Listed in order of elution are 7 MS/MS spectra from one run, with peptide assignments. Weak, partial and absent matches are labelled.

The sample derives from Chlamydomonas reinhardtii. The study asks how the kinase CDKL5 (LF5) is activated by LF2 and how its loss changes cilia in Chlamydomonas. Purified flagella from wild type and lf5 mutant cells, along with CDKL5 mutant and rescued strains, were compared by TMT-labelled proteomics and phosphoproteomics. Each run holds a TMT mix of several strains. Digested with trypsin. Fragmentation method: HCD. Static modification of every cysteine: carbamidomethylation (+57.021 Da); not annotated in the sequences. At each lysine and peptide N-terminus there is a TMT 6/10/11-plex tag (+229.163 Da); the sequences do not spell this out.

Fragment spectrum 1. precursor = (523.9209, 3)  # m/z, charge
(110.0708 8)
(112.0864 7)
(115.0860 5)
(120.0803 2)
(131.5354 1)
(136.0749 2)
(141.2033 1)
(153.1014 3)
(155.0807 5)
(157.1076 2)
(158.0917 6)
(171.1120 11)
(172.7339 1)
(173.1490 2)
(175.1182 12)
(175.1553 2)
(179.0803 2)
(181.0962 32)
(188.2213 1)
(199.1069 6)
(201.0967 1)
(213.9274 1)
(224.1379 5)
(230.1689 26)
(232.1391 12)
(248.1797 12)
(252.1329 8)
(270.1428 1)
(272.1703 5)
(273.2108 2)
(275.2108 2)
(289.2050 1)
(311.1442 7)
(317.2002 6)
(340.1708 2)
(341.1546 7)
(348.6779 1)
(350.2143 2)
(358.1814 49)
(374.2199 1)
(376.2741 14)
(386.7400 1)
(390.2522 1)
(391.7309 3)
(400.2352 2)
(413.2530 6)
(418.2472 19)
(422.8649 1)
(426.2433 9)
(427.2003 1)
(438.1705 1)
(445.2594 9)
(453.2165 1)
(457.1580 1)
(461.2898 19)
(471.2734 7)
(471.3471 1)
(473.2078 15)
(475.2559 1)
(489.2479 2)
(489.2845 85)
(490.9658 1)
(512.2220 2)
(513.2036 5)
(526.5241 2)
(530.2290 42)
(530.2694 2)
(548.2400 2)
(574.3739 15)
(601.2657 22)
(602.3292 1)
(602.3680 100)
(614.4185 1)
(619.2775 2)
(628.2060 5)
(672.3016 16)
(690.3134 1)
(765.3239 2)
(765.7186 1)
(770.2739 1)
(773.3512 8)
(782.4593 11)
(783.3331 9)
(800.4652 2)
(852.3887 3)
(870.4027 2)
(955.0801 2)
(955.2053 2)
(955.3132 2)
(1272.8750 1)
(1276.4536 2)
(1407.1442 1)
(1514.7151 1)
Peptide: STALPTAAGN[+0.9840]GS[+79.9663]GR
Chance of being right: 75%
Peak labels: {"y1": 175.1182, "y2": 232.1391, "y6": 628.2060, "y8": 770.2739, "b1": 317.2002, "b2": 418.2472, "b3": 489.2845, "b4": 602.3680, "b6": 800.4652, "y1-H2O": 157.1076, "y1-NH3": 158.0917, "y4-H3PO4": 358.1814, "y5-H3PO4": 473.2078, "y6-H3PO4": 530.2290, "y7-H3PO4": 601.2657, "y8-H3PO4": 672.3016, "y9-H3PO4": 773.3512, "y10-H3PO4": 870.4027, "b2-H2O": 400.2352, "b3-H2O": 471.2734, "b6-H2O": 782.4593, "a1": 289.2050, "a2": 390.2522, "a3": 461.2898, "a4": 574.3739, "int. PT-CO": 171.1120, "int. PT-H2O": 181.0962, "int. PT": 199.1069, "int. PTA-H2O": 252.1329, "int. PTA": 270.1428, "Imm-R-NH3": 112.0864, "tag ion": 230.1689}

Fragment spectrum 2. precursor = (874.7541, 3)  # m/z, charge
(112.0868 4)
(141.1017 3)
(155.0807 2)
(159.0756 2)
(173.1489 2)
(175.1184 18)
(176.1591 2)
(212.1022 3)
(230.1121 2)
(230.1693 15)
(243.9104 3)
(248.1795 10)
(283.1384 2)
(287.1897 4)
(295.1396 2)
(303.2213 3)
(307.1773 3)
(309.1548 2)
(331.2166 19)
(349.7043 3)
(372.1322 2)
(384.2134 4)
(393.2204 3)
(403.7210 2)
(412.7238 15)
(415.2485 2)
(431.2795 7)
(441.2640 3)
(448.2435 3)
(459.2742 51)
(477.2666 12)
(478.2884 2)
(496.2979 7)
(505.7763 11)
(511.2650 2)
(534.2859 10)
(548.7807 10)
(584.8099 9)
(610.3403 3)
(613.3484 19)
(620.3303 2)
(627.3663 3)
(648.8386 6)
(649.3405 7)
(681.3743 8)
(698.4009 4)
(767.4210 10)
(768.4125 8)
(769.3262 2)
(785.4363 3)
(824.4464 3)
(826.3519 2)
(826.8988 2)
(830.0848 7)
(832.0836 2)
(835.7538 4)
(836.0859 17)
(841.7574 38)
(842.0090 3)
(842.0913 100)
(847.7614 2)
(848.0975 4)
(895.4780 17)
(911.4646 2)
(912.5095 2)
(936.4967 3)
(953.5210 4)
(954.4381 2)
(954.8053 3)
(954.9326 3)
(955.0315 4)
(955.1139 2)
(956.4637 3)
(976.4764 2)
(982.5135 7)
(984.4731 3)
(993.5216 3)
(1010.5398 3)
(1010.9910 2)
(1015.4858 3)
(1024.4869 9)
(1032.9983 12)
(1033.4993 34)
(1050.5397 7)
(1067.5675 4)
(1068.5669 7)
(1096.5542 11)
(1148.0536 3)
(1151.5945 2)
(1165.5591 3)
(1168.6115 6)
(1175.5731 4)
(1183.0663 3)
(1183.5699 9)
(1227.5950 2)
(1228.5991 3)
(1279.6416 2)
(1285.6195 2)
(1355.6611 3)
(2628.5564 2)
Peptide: TQPGPGGASGGMGATGGPASAGGS[+79.9663]LRR picked at isotope +1
Chance of being right: 98%
Elemental formula: C100[13C]4H175N35[15N]O39PS
Intensity explained: 69%
Peak labels: {"y1": 175.1184, "y9": 954.4381, "b1": 331.2166, "b2": 459.2742, "b4": 613.3484, "b6": 767.4210, "b7": 824.4464, "b8": 895.4780, "b9": 982.5135, "b11": 1096.5542, "b12": 1227.5950, "b14": 1355.6611, "y6-H3PO4": 627.3663, "y7-H3PO4": 698.4009, "y7-H3PO4++": 349.7043, "y8-H3PO4": 785.4363, "y8-H3PO4++": 393.2204, "y10-H3PO4": 953.5210, "y10-H2O": 1033.4993, "y10-H3PO4++": 477.2666, "y11-H3PO4": 1010.5398, "y11-H3PO4++": 505.7763, "y12-H3PO4": 1067.5675, "y12-H3PO4++": 534.2859, "y13-H3PO4": 1168.6115, "y13-H3PO4++": 584.8099, "y14-H3PO4++": 620.3303, "y15-H3PO4++": 648.8386, "y24-H3PO4++": 984.4731, "y25-H3PO4++": 1032.9983, "b2-H2O": 441.2640, "a1": 303.2213, "a2": 431.2795, "a11": 1068.5669, "p-H3PO4+++": 841.7574, "int. PG": 155.0807, "int. AS": 159.0756, "int. GPG": 212.1022, "int. GAT": 230.1121, "int. QPG": 283.1384, "int. PGPG": 309.1548, "Imm-R-NH3": 112.0868, "tag ion": 230.1693, "y15-H3PO4++ M+1": 649.3405, "p-H3PO4+++ M+1": 842.0913, "b12 M+1": 1228.5991}

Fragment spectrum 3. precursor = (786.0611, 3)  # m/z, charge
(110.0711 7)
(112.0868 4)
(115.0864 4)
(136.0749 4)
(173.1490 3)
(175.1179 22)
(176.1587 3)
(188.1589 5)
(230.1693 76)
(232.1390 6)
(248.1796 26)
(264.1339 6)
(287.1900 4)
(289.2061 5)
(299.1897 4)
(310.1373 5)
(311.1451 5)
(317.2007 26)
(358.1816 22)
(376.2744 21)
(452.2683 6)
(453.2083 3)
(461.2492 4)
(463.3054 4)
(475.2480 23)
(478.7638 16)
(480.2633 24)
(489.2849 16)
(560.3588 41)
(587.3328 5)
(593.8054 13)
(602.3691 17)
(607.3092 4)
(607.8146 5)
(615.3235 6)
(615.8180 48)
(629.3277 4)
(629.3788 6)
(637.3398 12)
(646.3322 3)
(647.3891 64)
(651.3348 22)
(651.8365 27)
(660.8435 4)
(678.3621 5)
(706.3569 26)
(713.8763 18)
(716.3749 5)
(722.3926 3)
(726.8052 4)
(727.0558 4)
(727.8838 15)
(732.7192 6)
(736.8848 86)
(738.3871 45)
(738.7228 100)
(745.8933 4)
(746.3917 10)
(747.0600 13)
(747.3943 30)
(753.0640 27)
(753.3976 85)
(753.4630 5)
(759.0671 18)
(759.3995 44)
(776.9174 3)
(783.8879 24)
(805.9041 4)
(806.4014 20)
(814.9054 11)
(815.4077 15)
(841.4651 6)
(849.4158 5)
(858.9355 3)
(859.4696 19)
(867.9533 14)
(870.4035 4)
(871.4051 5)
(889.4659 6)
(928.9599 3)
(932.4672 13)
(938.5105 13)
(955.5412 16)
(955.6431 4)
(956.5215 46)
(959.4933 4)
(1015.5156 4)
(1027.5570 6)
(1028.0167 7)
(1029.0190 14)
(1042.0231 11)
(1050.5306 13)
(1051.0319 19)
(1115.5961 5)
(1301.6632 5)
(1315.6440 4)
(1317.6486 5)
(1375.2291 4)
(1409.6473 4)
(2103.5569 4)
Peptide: SYPESRPTT[+79.9663]APPDSPSK picked at isotope +1
Chance of being right: 60%
Alternative assignments: SYPESRPT[+79.9663]TAPPDSPSK picked at isotope +1 (prob. 40%)
Peak labels, taking the likeliest candidate: {"y1": 376.2744, "y2": 463.3054, "y3": 560.3588, "y4": 647.3891, "y6": 859.4696, "y7": 956.5215, "y7++": 478.7638, "y8": 1027.5570, "b1": 317.2007, "b2": 480.2633, "b4": 706.3569, "b6++": 475.2480, "y4-H2O": 629.3788, "y6-H2O": 841.4651, "y7-H2O": 938.5105, "y15-H3PO4++": 889.4659, "b6-NH3": 932.4672, "b9-H3PO4++": 615.8180, "b10-H3PO4": 1301.6632, "b10-H3PO4++": 651.3348, "b13-H3PO4++": 805.9041, "b14-H3PO4++": 849.4158, "a1": 289.2061, "a2": 452.2683, "a4": 678.3621, "p-H3PO4+++": 753.0640, "int. PPD": 310.1373, "Imm-R-NH3": 112.0868, "Imm-Y": 136.0749, "tag ion": 230.1693, "b10-H3PO4++ M+1": 651.8365, "p-H3PO4+++ M+1": 753.3976, "b13-H3PO4++ M+1": 806.4014}

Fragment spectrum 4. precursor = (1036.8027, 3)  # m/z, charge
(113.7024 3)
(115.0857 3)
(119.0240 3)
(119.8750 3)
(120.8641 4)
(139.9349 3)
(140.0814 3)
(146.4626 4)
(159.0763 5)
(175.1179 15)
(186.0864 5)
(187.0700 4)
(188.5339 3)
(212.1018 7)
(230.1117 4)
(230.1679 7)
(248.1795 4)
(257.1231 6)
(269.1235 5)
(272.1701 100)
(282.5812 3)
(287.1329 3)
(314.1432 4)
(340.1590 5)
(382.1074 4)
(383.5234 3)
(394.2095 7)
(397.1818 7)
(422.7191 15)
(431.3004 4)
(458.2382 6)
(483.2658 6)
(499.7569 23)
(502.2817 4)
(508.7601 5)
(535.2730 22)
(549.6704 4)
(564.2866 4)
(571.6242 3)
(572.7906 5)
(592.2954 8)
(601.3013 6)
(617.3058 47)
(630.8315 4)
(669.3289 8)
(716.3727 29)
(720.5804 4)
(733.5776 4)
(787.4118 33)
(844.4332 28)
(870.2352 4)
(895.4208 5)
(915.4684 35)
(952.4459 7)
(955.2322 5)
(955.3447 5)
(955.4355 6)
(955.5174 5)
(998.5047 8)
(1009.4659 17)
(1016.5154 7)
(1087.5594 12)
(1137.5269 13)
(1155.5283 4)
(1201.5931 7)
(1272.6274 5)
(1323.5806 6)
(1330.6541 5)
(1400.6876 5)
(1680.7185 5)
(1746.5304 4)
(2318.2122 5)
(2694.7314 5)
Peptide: NASDVAGATAGGAGAGTGAGEGAGGPEGEAGT[+79.9663]PR picked at isotope +1
Chance of being right: 99%
Elemental formula: C118[13C]4H197N39[15N]O53P
Intensity explained: 65%
Peak labels: {"y1": 175.1179, "y2": 272.1701, "b3": 502.2817, "b4": 617.3058, "b5": 716.3727, "b6": 787.4118, "b7": 844.4332, "b8": 915.4684, "b9": 1016.5154, "b10": 1087.5594, "b12": 1201.5931, "b13": 1272.6274, "b15": 1400.6876, "y5-H3PO4": 483.2658, "y7-H3PO4": 669.3289, "y9-H3PO4": 895.4208, "y10-H3PO4": 952.4459, "y11-H3PO4": 1009.4659, "y13-H3PO4": 1137.5269, "y15-H3PO4": 1323.5806, "b9-H2O": 998.5047, "int. AS": 159.0763, "int. AGG": 186.0864, "int. GE": 187.0700, "int. GGP": 212.1018, "int. GAT": 230.1117, "int. AGGA": 257.1231, "int. TAGG": 287.1329, "tag ion": 230.1679}

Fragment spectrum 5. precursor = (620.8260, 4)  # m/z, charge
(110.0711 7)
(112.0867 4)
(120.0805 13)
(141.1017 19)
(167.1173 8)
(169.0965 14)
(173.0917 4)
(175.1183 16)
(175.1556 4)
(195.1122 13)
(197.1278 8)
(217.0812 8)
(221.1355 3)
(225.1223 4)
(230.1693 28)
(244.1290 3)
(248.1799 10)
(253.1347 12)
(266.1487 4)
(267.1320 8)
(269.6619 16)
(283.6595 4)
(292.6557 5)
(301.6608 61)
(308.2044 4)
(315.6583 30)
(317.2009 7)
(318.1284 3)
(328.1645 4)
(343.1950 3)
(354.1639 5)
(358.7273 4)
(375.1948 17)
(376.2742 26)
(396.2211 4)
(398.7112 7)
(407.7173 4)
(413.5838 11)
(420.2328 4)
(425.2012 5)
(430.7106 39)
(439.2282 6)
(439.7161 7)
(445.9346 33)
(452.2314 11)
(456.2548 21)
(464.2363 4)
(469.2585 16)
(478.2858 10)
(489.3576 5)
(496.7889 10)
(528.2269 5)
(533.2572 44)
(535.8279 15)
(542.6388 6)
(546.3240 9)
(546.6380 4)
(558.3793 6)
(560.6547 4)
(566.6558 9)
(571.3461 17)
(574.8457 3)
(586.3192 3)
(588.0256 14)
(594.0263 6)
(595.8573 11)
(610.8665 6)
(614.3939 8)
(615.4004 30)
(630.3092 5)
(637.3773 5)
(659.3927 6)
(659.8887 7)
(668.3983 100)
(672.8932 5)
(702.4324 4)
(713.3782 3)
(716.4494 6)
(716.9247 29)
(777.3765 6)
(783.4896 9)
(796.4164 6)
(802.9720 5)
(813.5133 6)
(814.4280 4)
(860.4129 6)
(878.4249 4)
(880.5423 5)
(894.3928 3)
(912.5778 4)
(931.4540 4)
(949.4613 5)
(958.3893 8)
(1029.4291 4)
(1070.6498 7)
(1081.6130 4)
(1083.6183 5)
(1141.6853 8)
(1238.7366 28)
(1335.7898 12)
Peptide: SM[+15.9949]S[+79.9663]PFTAPPPAGTVKPPSR picked at isotope +1
Chance of being right: 99%
Elemental formula: C102[13C]8H178N25[15N]2O33PS
Intensity explained: 53%
Peak labels: {"y1": 175.1183, "y4": 456.2548, "y5": 813.5133, "y6": 912.5778, "y8": 1070.6498, "y8++": 535.8279, "y9": 1141.6853, "y9++": 571.3461, "y10": 1238.7366, "y10+++": 413.5838, "y11": 1335.7898, "y11++": 668.3983, "y11+++": 445.9346, "y12++": 716.9247, "y12+++": 478.2858, "y14++": 802.9720, "b1": 317.2009, "b2": 464.2363, "y4-NH3": 439.2282, "y10-H2O++": 610.8665, "y11-H2O++": 659.3927, "y11-NH3++": 659.8887, "b3-H3PO4": 533.2572, "b4-H3PO4": 630.3092, "b5-H3PO4": 777.3765, "b6-H3PO4": 878.4249, "b6-H2O": 958.3893, "b7-H3PO4": 949.4613, "b7-H2O": 1029.4291, "int. AP-CO": 141.1017, "int. PP-CO": 167.1173, "int. AP": 169.0965, "int. TA": 173.0917, "int. PP": 195.1122, "int. APP": 266.1487, "int. TVK": 558.3793, "int. GTVK": 615.4004, "int. PAGTVK": 783.4896, "Imm-R-NH3": 112.0867, "Imm-F": 120.0805, "tag ion": 230.1693}

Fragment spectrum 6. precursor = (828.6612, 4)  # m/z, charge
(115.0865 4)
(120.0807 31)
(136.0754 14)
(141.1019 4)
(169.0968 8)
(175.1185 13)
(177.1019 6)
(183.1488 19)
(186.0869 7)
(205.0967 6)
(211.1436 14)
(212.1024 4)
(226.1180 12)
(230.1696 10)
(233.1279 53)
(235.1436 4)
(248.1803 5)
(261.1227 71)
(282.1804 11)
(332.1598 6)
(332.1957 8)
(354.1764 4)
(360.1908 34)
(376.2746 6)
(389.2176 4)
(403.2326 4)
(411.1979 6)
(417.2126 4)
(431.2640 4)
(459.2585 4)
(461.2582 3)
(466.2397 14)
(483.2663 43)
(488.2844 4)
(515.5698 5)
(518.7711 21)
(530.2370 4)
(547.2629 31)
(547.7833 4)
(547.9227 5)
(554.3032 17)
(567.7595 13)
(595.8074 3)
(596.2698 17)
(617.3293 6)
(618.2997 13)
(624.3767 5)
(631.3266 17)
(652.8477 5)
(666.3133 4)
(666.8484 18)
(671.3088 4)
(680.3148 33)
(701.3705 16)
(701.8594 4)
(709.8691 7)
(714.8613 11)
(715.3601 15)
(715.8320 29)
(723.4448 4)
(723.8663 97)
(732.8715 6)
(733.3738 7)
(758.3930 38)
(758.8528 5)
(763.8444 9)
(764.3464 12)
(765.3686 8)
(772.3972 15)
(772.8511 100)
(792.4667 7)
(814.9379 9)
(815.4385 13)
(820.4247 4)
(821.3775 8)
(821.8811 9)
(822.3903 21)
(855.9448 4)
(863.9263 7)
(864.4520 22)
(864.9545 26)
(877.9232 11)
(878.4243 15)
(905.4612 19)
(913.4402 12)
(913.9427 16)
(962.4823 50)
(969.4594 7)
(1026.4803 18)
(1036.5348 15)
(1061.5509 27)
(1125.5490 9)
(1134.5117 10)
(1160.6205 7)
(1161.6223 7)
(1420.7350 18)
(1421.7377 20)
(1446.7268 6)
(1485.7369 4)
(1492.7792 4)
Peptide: THRVS[+79.9663]EDGPAANPLAPYVVGFGFAPQM[+15.9949]R picked at isotope +2
Chance of being right: 99%
Elemental formula: C142[13C]4H223N39[15N]O44PS
Intensity explained: 88%
Peak labels: {"y1": 175.1185, "y4": 547.2629, "y5": 618.2997, "y6": 765.3686, "y7": 822.3903, "y8": 969.4594, "y9": 1026.4803, "y10": 1125.5490, "b3": 624.3767, "b4": 723.4448, "b7": 1134.5117, "b7++": 567.7595, "b8++": 596.2698, "b10++": 680.3148, "b11++": 715.8320, "b12++": 772.8511, "b12+++": 515.5698, "b13++": 821.3775, "b13+++": 547.9227, "b14++": 877.9232, "b15++": 913.4402, "y4-CH4SO": 483.2663, "y4-NH3": 530.2370, "y5-CH4SO": 554.3032, "y6-CH4SO": 701.3705, "y7-CH4SO": 758.3930, "y8-CH4SO": 905.4612, "y9-CH4SO": 962.4823, "y10-CH4SO": 1061.5509, "y11-CH4SO": 1160.6205, "y13-CH4SO": 1420.7350, "b5-H3PO4": 792.4667, "b6-H3PO4++": 461.2582, "b7-H3PO4": 1036.5348, "b7-H3PO4++": 518.7711, "b9-H3PO4++": 595.8074, "b10-H3PO4++": 631.3266, "b10-H2O++": 671.3088, "b11-H3PO4++": 666.8484, "b12-H3PO4": 1446.7268, "b12-H3PO4++": 723.8663, "b12-H2O++": 763.8444, "b12-NH3++": 764.3464, "b13-H3PO4++": 772.3972, "b15-H3PO4++": 864.4520, "b26-H2O++": 1485.7369, "int. PA-CO": 141.1019, "int. PA": 169.0968, "int. GF-CO": 177.1019, "int. PL-CO": 183.1488, "int. AN": 186.0869, "int. GF": 205.0967, "int. PL": 211.1436, "int. NP": 212.1024, "int. PQ": 226.1180, "int. PY-CO": 233.1279, "int. PY": 261.1227, "int. PLA": 282.1804, "int. APY": 332.1598, "int. PAAN": 354.1764, "int. PYV": 360.1908, "int. VVGF": 403.2326, "int. PYVV": 459.2585, "Imm-F": 120.0807, "Imm-Y": 136.0754, "tag ion": 230.1696, "b13++ M+1": 821.8811, "b15-H3PO4++ M+1": 864.9545, "b14++ M+1": 878.4243, "b15++ M+1": 913.9427, "y11-CH4SO M+1": 1161.6223, "y13-CH4SO M+1": 1421.7377}

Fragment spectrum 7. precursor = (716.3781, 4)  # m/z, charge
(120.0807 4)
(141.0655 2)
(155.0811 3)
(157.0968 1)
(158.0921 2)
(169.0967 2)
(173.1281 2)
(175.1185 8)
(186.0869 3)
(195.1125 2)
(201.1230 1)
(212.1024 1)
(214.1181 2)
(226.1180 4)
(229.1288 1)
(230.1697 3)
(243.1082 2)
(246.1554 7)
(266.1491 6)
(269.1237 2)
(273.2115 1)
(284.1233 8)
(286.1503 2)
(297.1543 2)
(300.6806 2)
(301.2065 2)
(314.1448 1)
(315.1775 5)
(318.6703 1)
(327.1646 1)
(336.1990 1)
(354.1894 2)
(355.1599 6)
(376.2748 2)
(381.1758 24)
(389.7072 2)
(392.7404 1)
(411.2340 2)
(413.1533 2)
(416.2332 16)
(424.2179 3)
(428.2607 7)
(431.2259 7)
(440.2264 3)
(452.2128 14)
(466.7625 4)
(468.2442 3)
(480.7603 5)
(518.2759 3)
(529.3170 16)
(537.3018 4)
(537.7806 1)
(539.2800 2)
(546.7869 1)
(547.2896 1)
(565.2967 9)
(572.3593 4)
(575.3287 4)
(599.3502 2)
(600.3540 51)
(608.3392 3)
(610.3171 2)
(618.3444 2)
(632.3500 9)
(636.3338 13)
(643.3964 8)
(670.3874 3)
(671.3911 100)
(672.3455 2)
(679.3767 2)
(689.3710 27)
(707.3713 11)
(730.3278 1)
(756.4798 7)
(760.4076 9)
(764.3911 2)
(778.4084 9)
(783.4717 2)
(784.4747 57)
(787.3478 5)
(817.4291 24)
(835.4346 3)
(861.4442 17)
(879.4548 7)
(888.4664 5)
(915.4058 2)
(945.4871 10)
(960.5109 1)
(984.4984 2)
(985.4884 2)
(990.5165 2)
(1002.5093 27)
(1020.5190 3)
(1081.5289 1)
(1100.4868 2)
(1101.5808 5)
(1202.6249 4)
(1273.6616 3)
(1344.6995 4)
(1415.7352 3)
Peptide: ADLAALPPADALAAATVGGAGAGGFLS[+79.9663]AR picked at isotope +1
Chance of being right: 99%
Elemental formula: C120[13C]4H203N33[15N]O41P
Intensity explained: 78%
Peak labels: {"y1": 175.1185, "y2": 246.1554, "y3": 413.1533, "y6": 730.3278, "y7": 787.3478, "y9": 915.4058, "y12": 1100.4868, "b1": 301.2065, "b2": 416.2332, "b3": 529.3170, "b4": 600.3540, "b5": 671.3911, "b6": 784.4747, "y1-NH3": 158.0921, "y2-NH3": 229.1288, "y3-H3PO4": 315.1775, "y4-H3PO4": 428.2607, "y5-H3PO4": 575.3287, "y6-H3PO4": 632.3500, "y7-H3PO4": 689.3710, "y8-H3PO4": 760.4076, "y9-H3PO4": 817.4291, "y10-H3PO4": 888.4664, "y11-H3PO4": 945.4871, "y12-H3PO4": 1002.5093, "y13-H3PO4": 1101.5808, "y14-H3PO4": 1202.6249, "y15-H3PO4": 1273.6616, "y16-H3PO4": 1344.6995, "y17-H3PO4": 1415.7352, "y23-H3PO4++": 990.5165, "a1": 273.2115, "a4": 572.3593, "a5": 643.3964, "a6": 756.4798, "int. VG": 157.0968, "int. PA": 169.0967, "int. TV-CO": 173.1281, "int. GGA": 186.0869, "int. PP": 195.1125, "int. TV": 201.1230, "int. AAA": 214.1181, "int. GGAG": 243.1082, "int. PPA": 266.1491, "int. PAD": 284.1233, "int. PADA": 355.1599, "int. PPAD": 381.1758, "int. PPADA": 452.2128, "int. PADAL": 468.2442, "int. PADALA": 539.2800, "int. PPADAL": 565.2967, "Imm-F": 120.0807, "tag ion": 230.1697}